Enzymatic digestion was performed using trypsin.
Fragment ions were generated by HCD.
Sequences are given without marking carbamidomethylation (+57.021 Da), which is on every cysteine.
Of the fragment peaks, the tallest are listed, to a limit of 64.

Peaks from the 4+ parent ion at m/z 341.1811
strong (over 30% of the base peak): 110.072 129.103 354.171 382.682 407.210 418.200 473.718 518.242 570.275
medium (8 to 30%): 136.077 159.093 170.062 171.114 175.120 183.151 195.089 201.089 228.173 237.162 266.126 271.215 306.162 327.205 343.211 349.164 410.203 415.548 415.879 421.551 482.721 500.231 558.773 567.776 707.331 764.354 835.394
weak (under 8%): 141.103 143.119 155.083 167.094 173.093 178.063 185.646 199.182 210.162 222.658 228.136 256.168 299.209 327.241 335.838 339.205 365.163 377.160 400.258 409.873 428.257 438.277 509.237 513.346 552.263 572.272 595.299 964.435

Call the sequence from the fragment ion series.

The precursor's neutral mass is 1360.695 Da, given m/z 341.1811 and charge 4+.

y series (read from the C-terminus; start 19.018, water plus a proton):
y1 175.120: +156.102 = R
y2 306.162: +131.042 = M
y3 407.210: +101.048 = T
y4 570.275: +163.065 = Y
y5 707.331: +137.056 = H
y6 764.354: +57.023 = G
y7 835.394: +71.040 = A
y8 964.435: +129.041 = E
How far from the last y ion to MH+? 397.27 = a gap (residues unknown)

b ions read from the N-terminal end; the starting point is a proton (1.007):
b2 228.173: +227.166 = a gap that fits K + V (order open)
b3 327.241: +99.068 = V

Given the precursor mass, the b ion at 327.241 and the y ion at 964.435 break bonds that are 71.03 apart: A

Putting the steps together: [227.166]VAEAGHYTMR. This is not a full sequence.

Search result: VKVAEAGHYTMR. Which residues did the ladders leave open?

Gap 227.166 -> VK (227.163)
Total: 1360.692 Da calculated, 1360.695 Da from the precursor.

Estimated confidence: 99%
Fragment matches: y1 at 175.120, y2 at 306.162, y3 at 407.210, y4 at 570.275, y5 at 707.331, y5²⁺ at 354.171, y6 at 764.354, y6²⁺ at 382.682, y7 at 835.394, y7²⁺ at 418.200, y8 at 964.435, y8²⁺ at 482.721, y9²⁺ at 518.242, y10²⁺ at 567.776, y11³⁺ at 421.551, b2 at 228.173, b3 at 327.241, y4-H2O at 552.263, y8-H2O²⁺ at 473.718, y9-H2O²⁺ at 509.237, y10-H2O²⁺ at 558.773, b2-H2O at 210.162, internal VA-CO at 143.119, internal GH-CO at 167.094, internal VA at 171.114, internal AE-CO at 173.093, internal GH at 195.089, internal AE at 201.089, internal AGH at 266.126, internal KVA at 299.209, internal KVAE at 428.257, imm. H at 110.072, imm. Y at 136.077